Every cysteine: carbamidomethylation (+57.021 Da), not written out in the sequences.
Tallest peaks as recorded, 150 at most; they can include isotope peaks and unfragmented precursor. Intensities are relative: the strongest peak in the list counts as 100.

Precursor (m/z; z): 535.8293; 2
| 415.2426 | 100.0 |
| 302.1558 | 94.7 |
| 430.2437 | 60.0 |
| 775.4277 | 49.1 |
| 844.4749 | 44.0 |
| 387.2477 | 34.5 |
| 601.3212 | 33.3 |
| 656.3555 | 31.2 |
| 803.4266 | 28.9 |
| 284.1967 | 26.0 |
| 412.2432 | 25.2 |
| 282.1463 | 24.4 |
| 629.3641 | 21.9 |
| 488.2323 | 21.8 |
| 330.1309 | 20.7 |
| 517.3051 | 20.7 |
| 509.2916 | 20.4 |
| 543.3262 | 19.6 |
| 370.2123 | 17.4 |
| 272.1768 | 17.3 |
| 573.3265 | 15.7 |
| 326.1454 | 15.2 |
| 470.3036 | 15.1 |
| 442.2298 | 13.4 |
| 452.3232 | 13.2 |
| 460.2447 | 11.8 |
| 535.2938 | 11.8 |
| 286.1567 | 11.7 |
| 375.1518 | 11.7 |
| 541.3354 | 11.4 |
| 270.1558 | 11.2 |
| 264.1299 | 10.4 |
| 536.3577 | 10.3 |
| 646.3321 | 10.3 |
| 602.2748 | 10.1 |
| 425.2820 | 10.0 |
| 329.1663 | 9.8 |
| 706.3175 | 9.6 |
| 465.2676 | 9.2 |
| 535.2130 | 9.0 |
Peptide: LIGMILWPK
Conf.: 99%
Modifications: none
Theoretical neutral mass: 1069.6358 Da
Intensity explained: 37%
Bonds covered: 5 of 8
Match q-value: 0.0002
Peaks accounted for: b3 = 284.1967, IGM internal = 302.1558, b4 = 415.2426, y3 = 430.2437, y4 = 543.3262, y7 = 844.4749

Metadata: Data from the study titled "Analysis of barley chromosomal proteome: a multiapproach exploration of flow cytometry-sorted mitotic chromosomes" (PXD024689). This one is from Hordeum vulgare. Sample conditions: strain: Morex. Proteolytic enzyme: trypsin. MS/MS acquired on maXis.